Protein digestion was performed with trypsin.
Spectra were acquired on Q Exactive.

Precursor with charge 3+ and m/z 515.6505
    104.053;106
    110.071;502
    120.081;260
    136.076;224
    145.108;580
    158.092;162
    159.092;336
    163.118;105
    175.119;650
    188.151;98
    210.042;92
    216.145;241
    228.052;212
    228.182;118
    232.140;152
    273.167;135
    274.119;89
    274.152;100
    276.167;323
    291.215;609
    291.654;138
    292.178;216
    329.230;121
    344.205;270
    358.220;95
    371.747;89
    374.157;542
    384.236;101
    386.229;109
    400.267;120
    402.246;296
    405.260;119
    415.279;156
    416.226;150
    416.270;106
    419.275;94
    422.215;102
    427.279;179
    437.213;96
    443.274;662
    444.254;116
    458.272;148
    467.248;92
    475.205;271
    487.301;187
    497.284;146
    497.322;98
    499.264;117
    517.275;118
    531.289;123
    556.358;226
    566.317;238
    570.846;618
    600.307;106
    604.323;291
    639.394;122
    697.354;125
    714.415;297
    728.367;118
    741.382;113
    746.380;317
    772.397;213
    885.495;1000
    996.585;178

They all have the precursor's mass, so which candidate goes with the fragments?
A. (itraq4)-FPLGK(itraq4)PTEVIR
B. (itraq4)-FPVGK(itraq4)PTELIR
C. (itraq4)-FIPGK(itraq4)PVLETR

Option C: (itraq4)-FIPGK(itraq4)PVLETR.

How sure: firm, 98%
Peak assignments: Imm-F 120.081, whole tag 145.108, y1-NH3 158.092, y1 175.119, y2 276.167, b1 292.178, b2 405.260, b5²⁺ 416.270, y9²⁺ 570.846, y6 714.415